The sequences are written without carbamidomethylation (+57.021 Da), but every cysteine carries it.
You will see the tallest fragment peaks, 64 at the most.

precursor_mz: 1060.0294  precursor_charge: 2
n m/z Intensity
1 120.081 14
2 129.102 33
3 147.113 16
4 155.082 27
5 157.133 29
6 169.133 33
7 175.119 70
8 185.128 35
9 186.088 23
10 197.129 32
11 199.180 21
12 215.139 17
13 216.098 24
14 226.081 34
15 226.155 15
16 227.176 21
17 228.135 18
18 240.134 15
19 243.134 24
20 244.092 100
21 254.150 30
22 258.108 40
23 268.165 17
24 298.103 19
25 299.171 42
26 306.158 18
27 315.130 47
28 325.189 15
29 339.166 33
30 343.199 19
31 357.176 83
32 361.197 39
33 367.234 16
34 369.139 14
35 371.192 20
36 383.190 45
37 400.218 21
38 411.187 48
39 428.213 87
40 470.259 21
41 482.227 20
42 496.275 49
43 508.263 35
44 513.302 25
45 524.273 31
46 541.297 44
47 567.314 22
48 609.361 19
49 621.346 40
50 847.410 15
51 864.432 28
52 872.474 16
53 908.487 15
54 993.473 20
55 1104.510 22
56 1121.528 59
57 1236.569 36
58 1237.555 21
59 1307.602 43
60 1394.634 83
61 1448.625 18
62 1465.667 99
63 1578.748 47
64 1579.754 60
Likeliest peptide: LANELLASADQENELFWR
Est. probability: 0.99
Elemental formula: C94H143N25O31
Theoretical neutral mass: 2118.0382 Da
Precursor error: +2.9 ppm
Intensity explained: 75%
Bond coverage: 15 of 17
Neutral mass: 2118.044 Da
Marked peaks: {"120.08": "Imm-F", "157.13": "a2+", "175.12": "y1+", "185.13": "b2+", "186.09": "internal-AN", "199.18": "internal-LL-CO", "215.14": "internal-EL-CO", "216.10": "internal-NE-CO", "226.08": "internal-NE-H2O", "227.18": "internal-LL", "243.13": "internal-EL", "244.09": "internal-NE", "258.11": "internal-QE", "299.17": "b3+", "315.13": "internal-ANE", "339.17": "internal-NEL-H2O", "343.20": "internal-LASA", "357.18": "internal-NEL", "361.20": "y2+", "400.22": "a4+", "411.19": "b4-NH3+", "428.21": "b4+", "470.26": "internal-NELL", "508.26": "y3+", "513.30": "a5+", "524.27": "b5-NH3+", "541.30": "b5+", "621.35": "y4+", "847.41": "y6-NH3+", "864.43": "y6+", "993.47": "y7+", "1104.51": "y8-NH3+", "1121.53": "y8+", "1236.57": "y9+", "1307.60": "y10+", "1394.63": "y11+", "1448.63": "y12-NH3+", "1465.67": "y12+", "1578.75": "y13+", "1579.75": "y13+ M+1"}

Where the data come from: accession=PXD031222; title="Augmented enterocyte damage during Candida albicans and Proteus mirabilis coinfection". Organisms in this study: Candida albicans and Proteus mirabilis HI4320. Sample conditions: strain: HI4320; medium: KBM cell culture medium; treatment: none (unconditioned medium); time: 5 h. Protease for the digest: trypsin. The peptides were measured on Q Exactive HF.